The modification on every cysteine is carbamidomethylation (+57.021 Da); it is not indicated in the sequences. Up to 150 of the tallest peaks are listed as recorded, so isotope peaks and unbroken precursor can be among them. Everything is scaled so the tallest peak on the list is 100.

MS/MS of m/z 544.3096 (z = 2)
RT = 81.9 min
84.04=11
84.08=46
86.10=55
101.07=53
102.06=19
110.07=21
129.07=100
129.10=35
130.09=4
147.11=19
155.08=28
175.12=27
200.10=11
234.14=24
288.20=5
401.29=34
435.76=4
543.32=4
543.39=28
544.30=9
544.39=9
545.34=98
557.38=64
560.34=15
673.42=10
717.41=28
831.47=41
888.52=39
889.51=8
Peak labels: y1+ 147.11 | y2+ 234.14 | y5+ 560.34 | y6+ 673.42 | y9+ 888.52 | b2+ 129.07 | b3+ 200.10 | y1-H2O+ 129.10 | y1-NH3+ 130.09 | y9-H2O++ 435.76 | a2+ 101.07 | immonium K-NH3 84.08 | immonium L/I 86.10 | y9+ isotope 889.51
Candidate sequences:
* GAAGGTINLVSK, probability 99%
Explained intensity: 50% | Bonds covered: 6 of 11 | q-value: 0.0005 | Taxon: Pseudomonas putida | Order not fixed by the main ion series: G1-A2, G4-T6, N8-V10

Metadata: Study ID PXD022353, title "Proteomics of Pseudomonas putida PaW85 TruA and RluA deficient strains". Derived from Pseudomonas putida KT2440. Conditions of this sample: strain: PaW85 (KT2440 isogenic); material: whole cells; genotype: truA deletion; medium: M9 glucose + casamino acids; time: mid-log phase. Proteins were proteolysed with trypsin. For these measurements the instrument was LTQ Orbitrap XL.